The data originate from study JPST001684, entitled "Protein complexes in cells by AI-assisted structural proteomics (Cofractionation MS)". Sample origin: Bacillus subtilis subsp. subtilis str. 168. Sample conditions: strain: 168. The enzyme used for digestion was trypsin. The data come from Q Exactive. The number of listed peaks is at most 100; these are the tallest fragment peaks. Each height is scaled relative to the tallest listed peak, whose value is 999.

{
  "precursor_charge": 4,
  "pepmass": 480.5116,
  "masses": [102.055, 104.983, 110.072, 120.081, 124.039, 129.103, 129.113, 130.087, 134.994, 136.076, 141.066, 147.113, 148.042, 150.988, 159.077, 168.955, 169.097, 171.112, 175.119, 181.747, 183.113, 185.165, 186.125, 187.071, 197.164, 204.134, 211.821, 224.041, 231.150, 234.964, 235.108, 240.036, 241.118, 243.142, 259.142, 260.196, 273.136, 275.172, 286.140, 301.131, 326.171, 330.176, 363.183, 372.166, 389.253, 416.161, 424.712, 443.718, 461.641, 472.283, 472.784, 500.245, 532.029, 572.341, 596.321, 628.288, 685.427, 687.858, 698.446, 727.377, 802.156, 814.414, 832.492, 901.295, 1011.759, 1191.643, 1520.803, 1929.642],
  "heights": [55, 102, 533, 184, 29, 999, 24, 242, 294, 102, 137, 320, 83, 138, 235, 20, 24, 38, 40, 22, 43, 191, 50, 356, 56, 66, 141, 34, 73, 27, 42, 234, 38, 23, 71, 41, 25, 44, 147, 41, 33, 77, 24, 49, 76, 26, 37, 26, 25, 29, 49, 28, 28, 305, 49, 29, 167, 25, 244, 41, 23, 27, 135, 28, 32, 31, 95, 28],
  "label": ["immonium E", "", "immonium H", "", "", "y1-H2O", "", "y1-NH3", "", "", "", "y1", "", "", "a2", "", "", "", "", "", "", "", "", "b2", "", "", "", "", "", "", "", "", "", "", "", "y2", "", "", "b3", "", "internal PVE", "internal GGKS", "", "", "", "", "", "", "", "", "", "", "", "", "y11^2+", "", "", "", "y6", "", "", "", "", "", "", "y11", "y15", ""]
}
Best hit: GEVIGGKSPDSGHPVELIK
Match probability: 0.90
Modifications: none | Elemental formula: C84H139N23O28 | Monoisotopic mass: 1918.0160 Da | From protein: Methionine--tRNA ligase (metG, P37465) | Protein's organism: Bacillus subtilis | Measured neutral mass: 1918.017 Da | Stretches of unproven order: G1-E2, G5-S8, P9-H13, P14-L17